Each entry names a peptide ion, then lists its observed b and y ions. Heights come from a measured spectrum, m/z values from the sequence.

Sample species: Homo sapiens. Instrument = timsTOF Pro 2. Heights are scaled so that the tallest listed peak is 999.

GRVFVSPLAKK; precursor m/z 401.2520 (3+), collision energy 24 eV
(275.208) 588 [y2+]
(313.198) 707 [b3+]
(322.211) 721 [y6++]
(323.687) 538 [b6++]
(346.245) 351 [y3+]
(445.279) 470 [y8++]
(459.329) 511 [y4+]
(460.267) 999 [b4+]
(556.382) 890 [y5+]
(559.335) 803 [b5+]
(643.414) 401 [y6+]
(646.367) 657 [b6+]

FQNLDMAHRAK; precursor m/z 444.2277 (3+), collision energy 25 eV
(374.251) 557 [y3+]
(511.310) 856 [y4+]
(528.274) 999 [y9++]
(592.304) 970 [y10++]
(713.388) 542 [y6+]
(828.414) 685 [y7+]
(941.499) 606 [y8+]

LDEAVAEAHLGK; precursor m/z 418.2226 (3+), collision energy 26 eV
(229.118) 636 [b2+]
(317.218) 594 [y3+]
(448.253) 761 [y9++]
(468.725) 685 [b9++]
(525.314) 468 [y5+]
(654.357) 559 [y6+]
(725.394) 999 [y7+]
(728.346) 412 [b7+]
(824.462) 433 [y8+]
(895.500) 594 [y9+]
(1024.542) 370 [y10+]

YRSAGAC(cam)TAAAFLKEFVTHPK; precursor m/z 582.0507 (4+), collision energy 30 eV
(244.166) 390 [y2+]
(303.653) 234 [b6++]
(320.172) 136 [b2+]
(381.224) 201 [y3+]
(383.669) 38 [b7++]
(407.204) 151 [b3+]
(429.229) 132 [y7++]
(434.193) 234 [b8++]
(469.711) 236 [b9++]
(478.241) 97 [b4+]
(482.272) 330 [y4+]
(493.277) 167 [y8++]
(505.230) 223 [b10++]
(535.262) 356 [b5+]
(540.748) 125 [b11++]
(549.819) 163 [y9++]
(581.341) 119 [y5+]
(606.299) 286 [b6+]
(614.282) 173 [b12++]
(623.353) 336 [y10++]
(658.872) 456 [y11++]
(694.390) 321 [y12++]
(728.409) 190 [y6+]
(729.909) 519 [y13++]
(766.330) 193 [b7+]
(780.433) 999 [y14++]
(799.393) 108 [b15++]
(857.452) 340 [y7+]
(860.448) 199 [y15++]
(867.378) 281 [b8+]
(924.477) 141 [y17++]
(938.415) 101 [b9+]
(985.547) 600 [y8+]
(1009.452) 66 [b10+]
(1080.489) 62 [b11+]
(1098.631) 237 [y9+]
(1245.699) 107 [y10+]
(1316.736) 19 [y11+]

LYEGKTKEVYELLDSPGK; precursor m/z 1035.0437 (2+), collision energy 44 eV
(388.219) 826 [y4+]
(503.246) 855 [y5+]
(591.314) 999 [b5+]
(820.456) 874 [b7+]
(1048.567) 730 [b9+]

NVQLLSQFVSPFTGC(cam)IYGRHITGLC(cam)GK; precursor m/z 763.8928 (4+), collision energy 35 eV
(239.128) 346 [y4++]
(342.177) 999 [b3+]
(364.165) 538 [y3+]
(455.261) 350 [b4+]
(477.249) 295 [y4+]
(534.270) 278 [y5+]
(568.345) 265 [b5+]
(631.327) 273 [y11++]
(635.318) 363 [y6+]
(655.377) 410 [b6+]
(687.869) 577 [y12++]
(748.402) 295 [y7+]
(783.436) 521 [b7+]
(796.395) 414 [y14++]
(846.919) 645 [y15++]
(885.461) 260 [y8+]
(920.453) 529 [y16++]
(930.504) 751 [b8+]
(968.980) 884 [y17++]
(1012.496) 380 [y18++]
(1029.573) 213 [b9+]
(1062.030) 380 [y19++]
(1098.584) 205 [y10+]
(1116.605) 43 [b10+]
(1135.564) 418 [y20++]
(1199.593) 354 [y21++]
(1243.109) 380 [y22++]
(1261.647) 290 [y11+]
(1288.658) 414 [b23++]
(1299.651) 371 [y23++]

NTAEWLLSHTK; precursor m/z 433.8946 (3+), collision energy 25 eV
(385.219) 647 [y3+]
(442.753) 595 [y7++]
(472.251) 289 [y4+]
(542.793) 733 [y9++]
(585.336) 999 [y5+]
(602.257) 572 [b5+]
(698.420) 283 [y6+]
(715.341) 289 [b6+]
(884.499) 381 [y7+]
(1013.541) 318 [y8+]
(1084.579) 560 [y9+]

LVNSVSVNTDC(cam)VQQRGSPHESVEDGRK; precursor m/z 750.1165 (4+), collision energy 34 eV
(213.160) 999 [b2+]
(327.203) 450 [b3+]
(360.235) 900 [y3+]
(414.235) 481 [b4+]
(513.303) 395 [b5+]
(1042.482) 684 [y18++]
(1056.507) 376 [y9+]
(1150.028) 549 [y20++]
(1243.078) 413 [y22++]
(1292.612) 512 [y23++]